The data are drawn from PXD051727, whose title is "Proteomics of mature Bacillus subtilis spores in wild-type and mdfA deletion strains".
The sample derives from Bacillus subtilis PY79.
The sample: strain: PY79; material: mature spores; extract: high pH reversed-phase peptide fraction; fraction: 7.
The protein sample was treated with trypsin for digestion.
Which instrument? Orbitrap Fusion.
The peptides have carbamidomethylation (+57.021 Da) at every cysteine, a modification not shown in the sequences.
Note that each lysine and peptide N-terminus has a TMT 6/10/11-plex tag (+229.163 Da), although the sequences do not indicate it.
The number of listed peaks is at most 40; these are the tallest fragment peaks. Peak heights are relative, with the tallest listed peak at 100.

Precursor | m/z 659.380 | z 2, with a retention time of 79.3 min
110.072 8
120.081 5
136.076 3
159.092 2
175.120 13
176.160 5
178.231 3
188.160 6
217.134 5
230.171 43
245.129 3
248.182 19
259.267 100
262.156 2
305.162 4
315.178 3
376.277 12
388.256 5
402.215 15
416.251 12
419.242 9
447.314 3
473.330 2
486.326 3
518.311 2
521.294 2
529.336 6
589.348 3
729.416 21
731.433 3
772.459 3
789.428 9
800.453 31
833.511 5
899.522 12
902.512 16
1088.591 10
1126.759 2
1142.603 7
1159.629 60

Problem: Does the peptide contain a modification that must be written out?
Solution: Modifications to report: none.

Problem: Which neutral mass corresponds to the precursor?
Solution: 1316.745 Da, found by subtracting 1.00728 from the m/z and multiplying the difference by 2.

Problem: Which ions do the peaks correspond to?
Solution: 175.12 -> y1, 419.24 -> y3, 518.31 -> y4, 589.35 -> y5, 789.43 -> y7, 902.51 -> y8, 416.25 -> b1, 529.34 -> b2, 729.42 -> b4, 800.45 -> b5, 899.52 -> b6, 305.16 -> y2-NH3, 402.22 -> y3-NH3, 388.26 -> a1, 772.46 -> a5, 120.08 -> immonium F, 159.09 -> immonium W, 230.17 -> cleaved tag

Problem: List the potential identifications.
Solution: WIEAAVPFR (very strong, 99%)

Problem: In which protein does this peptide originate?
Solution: Uncharacterized metalloprotease YhfN (yhfN, P40769), residues 91 to 99.

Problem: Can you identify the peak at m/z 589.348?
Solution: Identity of m/z 589.348: y5 - the last 5 residues (AVPFR), charge 1+.

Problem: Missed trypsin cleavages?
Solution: No site was missed.